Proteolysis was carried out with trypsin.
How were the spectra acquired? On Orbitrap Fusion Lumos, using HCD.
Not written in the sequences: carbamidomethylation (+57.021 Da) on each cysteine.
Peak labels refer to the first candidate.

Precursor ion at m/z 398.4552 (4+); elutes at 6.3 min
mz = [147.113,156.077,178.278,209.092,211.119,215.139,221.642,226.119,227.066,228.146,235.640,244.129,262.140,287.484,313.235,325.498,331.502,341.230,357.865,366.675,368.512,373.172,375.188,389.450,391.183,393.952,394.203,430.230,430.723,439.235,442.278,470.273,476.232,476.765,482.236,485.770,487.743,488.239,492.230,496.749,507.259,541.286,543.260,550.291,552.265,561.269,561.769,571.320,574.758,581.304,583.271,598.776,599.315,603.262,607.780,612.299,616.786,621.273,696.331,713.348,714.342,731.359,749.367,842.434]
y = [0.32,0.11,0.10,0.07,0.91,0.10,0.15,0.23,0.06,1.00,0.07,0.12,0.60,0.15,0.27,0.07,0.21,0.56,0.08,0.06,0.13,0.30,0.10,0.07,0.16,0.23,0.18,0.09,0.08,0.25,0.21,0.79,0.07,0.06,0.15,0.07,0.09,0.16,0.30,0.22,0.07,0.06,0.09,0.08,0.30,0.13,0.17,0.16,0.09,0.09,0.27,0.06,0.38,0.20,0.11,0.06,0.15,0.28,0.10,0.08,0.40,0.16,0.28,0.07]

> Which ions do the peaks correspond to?
147.11	y1
211.12	b2-17
228.15	b2
235.64	b4^2
244.13	y2-18
262.14	y2
313.24	a3
331.50	y8^3
341.23	b3
366.68	y6-17^2
373.17	y3-18
375.19	y6^2
391.18	y3
393.95	precursor-18^4
394.20	precursor-17^4
430.23	y7-18^2
430.72	y7-17^2
439.24	y7^2
442.28	a4
470.27	b4
476.77	b8-18^2
482.24	b12^3
485.77	b8^2
487.74	y8-18^2
488.24	y8-17^2
492.23	y4
496.75	y8^2
507.26	y12^3
541.29	b9-18^2
550.29	b9^2
552.27	y9-18^2
561.27	y9^2
561.77	y9^2 13C
571.32	a5
581.30	b5-18
599.32	b5
603.26	y5-18
616.79	y10-18^2
621.27	y5
696.33	b6-18
714.34	b6
731.36	y6-18
749.37	y6
842.43	b7

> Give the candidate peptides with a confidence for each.
ARIEEDKKETEDK [99%]